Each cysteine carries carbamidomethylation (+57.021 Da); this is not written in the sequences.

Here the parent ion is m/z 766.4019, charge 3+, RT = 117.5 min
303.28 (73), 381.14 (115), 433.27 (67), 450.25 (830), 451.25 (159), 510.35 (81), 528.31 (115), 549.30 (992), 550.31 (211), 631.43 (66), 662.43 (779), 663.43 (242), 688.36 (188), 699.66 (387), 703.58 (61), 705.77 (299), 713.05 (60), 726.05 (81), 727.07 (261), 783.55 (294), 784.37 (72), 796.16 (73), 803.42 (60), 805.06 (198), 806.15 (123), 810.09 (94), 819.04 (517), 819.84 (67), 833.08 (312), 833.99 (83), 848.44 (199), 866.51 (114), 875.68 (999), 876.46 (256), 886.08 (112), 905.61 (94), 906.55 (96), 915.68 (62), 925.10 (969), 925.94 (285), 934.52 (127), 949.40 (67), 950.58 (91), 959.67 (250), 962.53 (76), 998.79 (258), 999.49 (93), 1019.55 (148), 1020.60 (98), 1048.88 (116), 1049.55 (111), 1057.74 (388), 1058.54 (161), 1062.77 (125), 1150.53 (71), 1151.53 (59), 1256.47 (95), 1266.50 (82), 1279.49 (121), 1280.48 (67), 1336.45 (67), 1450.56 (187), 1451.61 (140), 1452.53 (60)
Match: FVLKNENDAIPPKAQSN[+0.9840]GPEK
Certainty: 35%
Alternatives: FVLKNENDAIPPKAQ[+0.9840]SNGPEK, probability 25%; FVLKNEN[+0.9840]DAIPPKAQSNGPEK, probability 25%; another sequence or form, probability 15%
Neutral mass: 2296.184 Da
Annotated peaks (top candidate): y14^2+ 727.07, y9 959.67, y16^2+ 848.44, b17^2+ 934.52, y5-NH3 528.31, y17^2+ 905.61, y12 1266.50

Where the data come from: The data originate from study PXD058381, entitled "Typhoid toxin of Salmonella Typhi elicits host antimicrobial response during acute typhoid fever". Organism of origin: Homo sapiens. Sample details: material: blood plasma, immunodepleted of 14 abundant proteins. The proteins underwent trypsin digestion. Tandem mass spectra were obtained on LTQ Orbitrap Elite by means of CID fragmentation. The fragment scans are low resolution (about ±0.5 m/z).